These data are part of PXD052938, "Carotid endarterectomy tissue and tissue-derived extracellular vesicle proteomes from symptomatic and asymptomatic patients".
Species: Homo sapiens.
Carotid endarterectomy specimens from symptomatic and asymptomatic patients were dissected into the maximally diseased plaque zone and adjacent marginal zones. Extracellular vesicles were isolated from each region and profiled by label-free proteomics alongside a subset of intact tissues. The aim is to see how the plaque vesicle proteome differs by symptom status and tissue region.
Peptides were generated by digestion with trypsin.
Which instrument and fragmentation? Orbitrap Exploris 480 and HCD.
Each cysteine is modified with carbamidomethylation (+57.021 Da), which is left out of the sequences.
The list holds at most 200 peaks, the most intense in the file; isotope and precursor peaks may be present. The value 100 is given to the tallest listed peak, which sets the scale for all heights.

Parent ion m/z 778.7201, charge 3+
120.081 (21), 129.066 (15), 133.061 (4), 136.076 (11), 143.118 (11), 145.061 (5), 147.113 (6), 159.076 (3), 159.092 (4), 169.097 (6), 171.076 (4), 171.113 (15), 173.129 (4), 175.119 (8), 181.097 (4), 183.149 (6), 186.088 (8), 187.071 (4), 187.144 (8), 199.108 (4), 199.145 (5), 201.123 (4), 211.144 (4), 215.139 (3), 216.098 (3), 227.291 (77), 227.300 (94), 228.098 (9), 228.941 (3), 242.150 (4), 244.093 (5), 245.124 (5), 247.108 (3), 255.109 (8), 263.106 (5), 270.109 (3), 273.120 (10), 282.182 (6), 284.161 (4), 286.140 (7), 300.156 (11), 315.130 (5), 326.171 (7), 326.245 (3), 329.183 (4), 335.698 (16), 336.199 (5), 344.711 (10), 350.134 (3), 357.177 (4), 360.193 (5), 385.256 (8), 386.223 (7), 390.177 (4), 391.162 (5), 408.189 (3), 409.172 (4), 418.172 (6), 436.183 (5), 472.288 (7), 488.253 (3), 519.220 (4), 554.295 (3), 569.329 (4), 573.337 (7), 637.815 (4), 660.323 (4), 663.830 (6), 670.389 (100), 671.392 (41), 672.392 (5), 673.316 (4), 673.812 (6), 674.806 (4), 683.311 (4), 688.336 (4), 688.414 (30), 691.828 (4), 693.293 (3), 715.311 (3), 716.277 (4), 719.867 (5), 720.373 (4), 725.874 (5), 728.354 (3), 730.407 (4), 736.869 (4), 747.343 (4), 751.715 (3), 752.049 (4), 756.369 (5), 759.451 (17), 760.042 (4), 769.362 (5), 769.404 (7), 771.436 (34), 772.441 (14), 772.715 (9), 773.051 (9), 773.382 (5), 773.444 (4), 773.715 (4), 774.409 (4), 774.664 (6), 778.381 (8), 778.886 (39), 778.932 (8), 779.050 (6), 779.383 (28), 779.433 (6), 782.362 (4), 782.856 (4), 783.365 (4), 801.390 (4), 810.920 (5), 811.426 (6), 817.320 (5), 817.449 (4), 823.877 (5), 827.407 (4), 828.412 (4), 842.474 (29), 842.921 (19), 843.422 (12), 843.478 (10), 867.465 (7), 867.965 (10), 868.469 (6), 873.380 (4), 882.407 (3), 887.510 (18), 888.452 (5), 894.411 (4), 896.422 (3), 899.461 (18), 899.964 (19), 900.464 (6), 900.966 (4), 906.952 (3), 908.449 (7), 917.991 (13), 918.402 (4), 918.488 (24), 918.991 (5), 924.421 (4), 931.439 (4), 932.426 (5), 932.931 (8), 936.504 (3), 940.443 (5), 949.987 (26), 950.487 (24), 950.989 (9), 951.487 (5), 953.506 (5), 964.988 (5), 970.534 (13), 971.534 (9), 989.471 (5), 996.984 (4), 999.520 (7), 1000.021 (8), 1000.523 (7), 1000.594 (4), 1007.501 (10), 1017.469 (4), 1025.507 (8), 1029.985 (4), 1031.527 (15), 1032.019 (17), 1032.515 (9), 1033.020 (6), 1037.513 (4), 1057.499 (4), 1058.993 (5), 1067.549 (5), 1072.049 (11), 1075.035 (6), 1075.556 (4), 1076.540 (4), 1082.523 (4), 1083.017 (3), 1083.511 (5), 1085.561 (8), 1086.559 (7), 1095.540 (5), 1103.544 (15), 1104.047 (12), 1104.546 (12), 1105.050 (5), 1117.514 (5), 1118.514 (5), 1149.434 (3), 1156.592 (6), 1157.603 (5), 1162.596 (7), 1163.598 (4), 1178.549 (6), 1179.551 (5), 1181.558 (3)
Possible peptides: unidentified